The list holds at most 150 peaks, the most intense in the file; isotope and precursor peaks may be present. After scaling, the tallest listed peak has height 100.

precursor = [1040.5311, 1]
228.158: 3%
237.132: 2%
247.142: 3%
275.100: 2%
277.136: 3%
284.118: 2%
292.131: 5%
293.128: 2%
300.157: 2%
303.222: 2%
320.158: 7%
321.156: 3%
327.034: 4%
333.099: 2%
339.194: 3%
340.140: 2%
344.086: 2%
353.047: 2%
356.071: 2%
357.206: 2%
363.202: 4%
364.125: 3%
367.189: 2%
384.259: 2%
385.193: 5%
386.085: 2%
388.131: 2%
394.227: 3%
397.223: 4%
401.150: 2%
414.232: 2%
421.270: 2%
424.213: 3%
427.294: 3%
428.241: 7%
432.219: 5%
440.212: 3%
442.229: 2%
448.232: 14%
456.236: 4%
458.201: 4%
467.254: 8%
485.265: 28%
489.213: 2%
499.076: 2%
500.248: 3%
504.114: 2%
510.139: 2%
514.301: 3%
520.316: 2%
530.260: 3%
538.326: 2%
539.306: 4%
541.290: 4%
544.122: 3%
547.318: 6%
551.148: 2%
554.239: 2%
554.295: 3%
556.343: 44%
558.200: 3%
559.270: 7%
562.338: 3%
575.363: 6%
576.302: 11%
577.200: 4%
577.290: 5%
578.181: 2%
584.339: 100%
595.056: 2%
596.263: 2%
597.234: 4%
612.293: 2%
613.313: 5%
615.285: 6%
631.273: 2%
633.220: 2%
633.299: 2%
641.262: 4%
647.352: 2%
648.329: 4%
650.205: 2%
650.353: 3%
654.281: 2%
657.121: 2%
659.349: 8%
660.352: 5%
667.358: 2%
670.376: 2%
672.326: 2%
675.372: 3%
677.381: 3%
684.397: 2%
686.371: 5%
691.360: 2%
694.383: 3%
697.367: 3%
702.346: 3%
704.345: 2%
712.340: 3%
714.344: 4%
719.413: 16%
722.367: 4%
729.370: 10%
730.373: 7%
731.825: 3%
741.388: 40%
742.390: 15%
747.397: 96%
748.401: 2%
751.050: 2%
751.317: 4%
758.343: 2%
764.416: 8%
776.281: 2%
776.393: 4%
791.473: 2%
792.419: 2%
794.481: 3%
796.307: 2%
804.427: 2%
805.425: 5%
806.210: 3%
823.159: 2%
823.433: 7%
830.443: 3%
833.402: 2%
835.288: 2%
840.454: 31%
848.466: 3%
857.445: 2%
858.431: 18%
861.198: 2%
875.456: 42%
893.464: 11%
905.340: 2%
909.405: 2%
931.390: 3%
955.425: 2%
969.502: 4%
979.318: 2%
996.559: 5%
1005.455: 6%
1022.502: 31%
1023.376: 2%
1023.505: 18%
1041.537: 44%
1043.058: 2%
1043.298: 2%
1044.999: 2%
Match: AEVKGVYQF (confident)
Mods: none | Molecular formula: C49H73N11O14 | Monoisotopic mass: 1039.5338 Da | Error: -9.6 ppm | Explained intensity: 57% | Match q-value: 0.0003 | Protein: Transmembrane emp24 domain-containing protein 3 (TMED3, Q9Y3Q3) | Protein positions: 92-100 | Order taken from the database: none
Ion assignments:
- 292.131: int. YQ
- 300.157: b3
- 320.158: int. GVY
- 321.156: int. GVY iso1
- 357.206: int. EVK
- 384.259: int. VKGV
- 414.232: int. EVKG
- 428.241: b4
- 467.254: b5-H2O
- 485.265: b5
- 556.343: a6
- 584.339: b6
- 596.263: y5-NH3
- 613.313: y5
- 719.413: a7
- 729.370: b7-H2O
- 730.373: b7-H2O iso1
- 741.388: y6
- 742.390: y6 iso1
- 747.397: b7
- 748.401: b7 iso1
- 823.433: y7-NH3
- 840.454: y7
- 857.445: b8-H2O
- 858.431: b8-NH3
- 875.456: b8
- 969.502: y8
- 1022.502: precursor-H2O
- 1023.505: precursor-H2O iso1

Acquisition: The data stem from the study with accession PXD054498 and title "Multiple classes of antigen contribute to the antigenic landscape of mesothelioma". Taxonomy: Homo sapiens. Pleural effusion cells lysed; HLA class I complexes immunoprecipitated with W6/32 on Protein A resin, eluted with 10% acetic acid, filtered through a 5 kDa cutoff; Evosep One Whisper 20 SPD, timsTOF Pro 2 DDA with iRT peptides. Recorded for this sample: material: pleural effusion cells; clinical group: epithelioid malignant pleural mesothelioma; extract: HLA class I peptides (W6/32 immunoprecipitation). The analysis was done without digesting the sample with a protease. Mass spectrometer: Bruker Daltonics timsTOF series.